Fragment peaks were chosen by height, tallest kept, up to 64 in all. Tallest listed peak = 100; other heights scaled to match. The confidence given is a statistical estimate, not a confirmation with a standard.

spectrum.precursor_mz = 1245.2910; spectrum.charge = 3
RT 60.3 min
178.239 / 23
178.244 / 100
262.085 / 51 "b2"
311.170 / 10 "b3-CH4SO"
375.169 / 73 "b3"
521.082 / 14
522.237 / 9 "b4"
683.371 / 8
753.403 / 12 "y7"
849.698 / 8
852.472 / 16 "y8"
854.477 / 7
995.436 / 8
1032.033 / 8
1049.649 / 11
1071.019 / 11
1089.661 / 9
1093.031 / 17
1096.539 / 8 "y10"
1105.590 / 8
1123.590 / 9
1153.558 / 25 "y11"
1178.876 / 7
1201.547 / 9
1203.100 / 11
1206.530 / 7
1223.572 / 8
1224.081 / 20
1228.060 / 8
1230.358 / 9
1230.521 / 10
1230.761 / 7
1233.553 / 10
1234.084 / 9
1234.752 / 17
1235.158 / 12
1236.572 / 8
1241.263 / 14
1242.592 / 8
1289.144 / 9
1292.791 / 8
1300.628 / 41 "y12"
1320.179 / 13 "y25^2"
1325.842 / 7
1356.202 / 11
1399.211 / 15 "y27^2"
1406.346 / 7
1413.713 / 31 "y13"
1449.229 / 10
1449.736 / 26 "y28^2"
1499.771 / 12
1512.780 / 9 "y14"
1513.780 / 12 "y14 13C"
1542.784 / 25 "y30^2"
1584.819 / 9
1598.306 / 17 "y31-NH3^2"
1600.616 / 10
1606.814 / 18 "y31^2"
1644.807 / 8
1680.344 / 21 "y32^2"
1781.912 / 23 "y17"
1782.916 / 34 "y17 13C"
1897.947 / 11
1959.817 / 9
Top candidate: M(+15.99)NLFQSVTSALDN(+0.98)SLAKDPTAVIFGEDVAFGGVFR
Probability correct: 35%
Alternatives: none
Measured neutral mass: 3732.851 Da

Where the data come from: Sample: Homo sapiens. Conditions of this sample: material: post mortem brain cortex. The digesting enzyme was trypsin. MS instrument: Orbitrap Fusion Lumos | fragmentation: HCD.